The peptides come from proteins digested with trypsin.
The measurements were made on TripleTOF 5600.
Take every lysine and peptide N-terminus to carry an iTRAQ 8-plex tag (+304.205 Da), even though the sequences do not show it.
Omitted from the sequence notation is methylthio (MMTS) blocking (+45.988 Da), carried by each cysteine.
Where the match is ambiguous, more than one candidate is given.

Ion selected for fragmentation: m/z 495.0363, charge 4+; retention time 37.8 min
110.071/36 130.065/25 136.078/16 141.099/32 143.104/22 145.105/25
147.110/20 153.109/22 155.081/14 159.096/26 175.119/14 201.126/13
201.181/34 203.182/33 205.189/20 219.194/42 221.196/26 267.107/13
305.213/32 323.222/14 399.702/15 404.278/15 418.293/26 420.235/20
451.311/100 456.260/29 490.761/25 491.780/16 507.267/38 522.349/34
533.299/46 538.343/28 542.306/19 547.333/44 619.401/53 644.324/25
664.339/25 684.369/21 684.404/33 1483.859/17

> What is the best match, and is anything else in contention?
IEHLNATFQPAK [near certain]

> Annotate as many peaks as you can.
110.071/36[Imm-H] 130.065/25[?] 136.078/16[?] 141.099/32[?] 143.104/22[?] 145.105/25[?]
147.110/20[?] 153.109/22[?] 155.081/14[?] 159.096/26[?] 175.119/14[?] 201.126/13[?]
201.181/34[?] 203.182/33[?] 205.189/20[?] 219.194/42[?] 221.196/26[?] 267.107/13[?]
305.213/32[?] 323.222/14[?] 399.702/15[?] 404.278/15[?] 418.293/26[b1] 420.235/20[?]
451.311/100[y1] 456.260/29[b5(2+)] 490.761/25[?] 491.780/16[b6(2+)] 507.267/38[?] 522.349/34[y2]
533.299/46[b7-18(2+)] 538.343/28[?] 542.306/19[b7(2+)] 547.333/44[b2] 619.401/53[y3] 644.324/25[?]
664.339/25[?] 684.369/21[?] 684.404/33[b3] 1483.859/17[?]